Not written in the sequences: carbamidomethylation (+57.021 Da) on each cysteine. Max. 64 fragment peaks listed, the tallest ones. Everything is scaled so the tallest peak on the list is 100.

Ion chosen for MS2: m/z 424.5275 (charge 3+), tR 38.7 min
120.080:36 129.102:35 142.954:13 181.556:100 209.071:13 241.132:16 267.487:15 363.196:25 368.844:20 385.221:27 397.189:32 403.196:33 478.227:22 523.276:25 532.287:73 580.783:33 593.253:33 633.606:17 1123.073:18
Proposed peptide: RVEFM(ox)DDTSR - 0.99
Mods: oxidation on M5
Calculated monoisotopic mass: 1270.5612 Da
Precursor error: -0.4 ppm
Matched intensity: 42%
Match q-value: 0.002
From protein: Small ribosomal subunit protein eS28 (Rps28, P62858)
Position in protein: 31-40
Taxon: Mus musculus
Neutral mass: 1270.561 Da
Labelled peaks: 120.08 is b2-NH3++, 363.20 is y3+, 385.22 is b3+, 403.20 is prec-CH4SO+++, 478.23 is y4+, 532.29 is b4+, 593.25 is y5+

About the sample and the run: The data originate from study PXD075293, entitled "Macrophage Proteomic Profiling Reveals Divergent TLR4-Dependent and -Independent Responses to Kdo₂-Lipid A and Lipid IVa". The biological source of the sample is Mus musculus. Conditions of this sample: strain: immortalized bone-marrow-derived macrophages (iBMDM); material: cells; genotype: AOAH knockout; treatment: Pam3CSK4 priming then transfected Kdo2-lipid A (double stimulation); time: 6 h priming then 24 h transfection. Protein digestion was performed with trypsin. Fragmentation was carried out by HCD, with LTQ Orbitrap Elite as the instrument.